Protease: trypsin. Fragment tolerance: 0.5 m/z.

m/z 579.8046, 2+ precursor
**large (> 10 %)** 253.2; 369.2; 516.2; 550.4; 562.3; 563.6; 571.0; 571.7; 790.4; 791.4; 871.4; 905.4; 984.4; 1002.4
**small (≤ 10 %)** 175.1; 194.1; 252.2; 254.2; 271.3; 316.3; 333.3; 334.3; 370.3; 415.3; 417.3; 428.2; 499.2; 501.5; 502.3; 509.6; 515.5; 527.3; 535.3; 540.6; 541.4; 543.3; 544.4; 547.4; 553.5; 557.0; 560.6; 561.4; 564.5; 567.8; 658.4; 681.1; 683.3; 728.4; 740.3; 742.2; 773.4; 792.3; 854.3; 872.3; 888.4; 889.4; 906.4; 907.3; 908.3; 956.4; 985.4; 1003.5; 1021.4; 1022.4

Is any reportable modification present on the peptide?
None.

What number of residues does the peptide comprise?
10 residues in total.

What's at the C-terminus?
That is arginine (R).

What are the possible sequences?
RPDNSIGMIR
Est. probability: 0.99
Other candidates: n/a

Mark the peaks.
- 175.1: y1
- 254.2: b2
- 369.2: b3
- 370.3: b3 M+1
- 571.0: precursor-H2O++
- 571.7: precursor-NH3++
- 658.4: y6-H2O
- 683.3: b6
- 740.3: b7
- 773.4: y7-NH3
- 790.4: y7
- 791.4: y7 M+1
- 854.3: b8-NH3
- 871.4: b8
- 872.3: b8 M+1
- 888.4: y8-NH3
- 889.4: y8-NH3 M+1
- 905.4: y8
- 906.4: y8 M+1
- 984.4: b9
- 1002.4: y9
- 1003.5: y9 M+1

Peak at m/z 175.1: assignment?
You are looking at y1 at m/z 175.1, which corresponds to the last residue (R), charge 1+.

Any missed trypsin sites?
Missed sites: 0.

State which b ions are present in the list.
b2, b3, b6, b7, b8 and b9.